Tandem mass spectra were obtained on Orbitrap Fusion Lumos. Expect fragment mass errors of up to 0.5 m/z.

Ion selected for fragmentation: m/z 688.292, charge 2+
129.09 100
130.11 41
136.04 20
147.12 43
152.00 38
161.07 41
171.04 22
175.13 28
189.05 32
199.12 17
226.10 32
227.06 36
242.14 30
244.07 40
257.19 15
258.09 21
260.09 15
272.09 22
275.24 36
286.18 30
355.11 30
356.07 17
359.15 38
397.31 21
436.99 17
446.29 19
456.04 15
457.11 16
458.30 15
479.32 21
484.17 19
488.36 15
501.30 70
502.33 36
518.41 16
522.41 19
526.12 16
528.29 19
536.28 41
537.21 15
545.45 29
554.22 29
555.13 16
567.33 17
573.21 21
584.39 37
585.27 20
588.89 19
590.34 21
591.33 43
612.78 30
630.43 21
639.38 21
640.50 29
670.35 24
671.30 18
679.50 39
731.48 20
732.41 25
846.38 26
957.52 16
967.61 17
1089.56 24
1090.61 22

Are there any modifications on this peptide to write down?
Yes, the peptide has phosphorylation on T7.

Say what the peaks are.
129.09: y1-18
501.30: y4
147.12: y1
161.07: a2
679.50: parent-18^2
584.39: y5-98
275.24: y2
189.05: b2
286.18: b3-18
545.45: y9-98^2
846.38: y7-98
1089.56: y9-98
171.04: b2-18
639.38: parent-98^2
258.09: y2-17
731.48: y6-98
588.89: y10-98^2
257.19: y2-18

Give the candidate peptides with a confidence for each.
TSDQDFT[Phospho]PEKK [very high]

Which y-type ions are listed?
y1, y2 and y4.

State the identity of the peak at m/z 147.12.
The ion at m/z 147.12 is y1, corresponding to the last residue (K), charge 1+.